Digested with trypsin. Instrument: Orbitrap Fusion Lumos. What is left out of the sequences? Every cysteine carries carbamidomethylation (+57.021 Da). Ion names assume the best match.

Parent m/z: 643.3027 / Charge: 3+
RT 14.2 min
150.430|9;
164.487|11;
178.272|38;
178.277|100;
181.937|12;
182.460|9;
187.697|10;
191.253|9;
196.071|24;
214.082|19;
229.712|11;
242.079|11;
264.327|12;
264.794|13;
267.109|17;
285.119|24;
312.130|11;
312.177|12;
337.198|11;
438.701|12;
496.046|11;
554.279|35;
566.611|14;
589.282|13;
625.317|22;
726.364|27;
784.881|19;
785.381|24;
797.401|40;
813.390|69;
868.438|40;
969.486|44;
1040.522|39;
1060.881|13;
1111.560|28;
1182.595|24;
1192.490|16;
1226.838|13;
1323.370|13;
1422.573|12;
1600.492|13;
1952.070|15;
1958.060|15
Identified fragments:
y2 +HR 312.177
y5 +GGQ 554.279
y6 +A 625.317
y7 +T 726.364
y8 +A 797.401
y9 +A 868.438
y10 +T 969.486
y11 +A 1040.522
y12 +A 1111.560
y13 +A 1182.595
y19 2+ 784.881
y20 2+ +G 813.390
b3-H2O 214.082
b4-H2O 285.119
y19 2+ 13C 785.381
Proposed peptide: GSSAGGGGSGAAAATAATAGGQHR
Reliability: 0.99
Mods: none
Mass error: -1.5 ppm
Bonds covered: 12 of 23
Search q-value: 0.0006
Precursor neutral mass: 1926.886 Da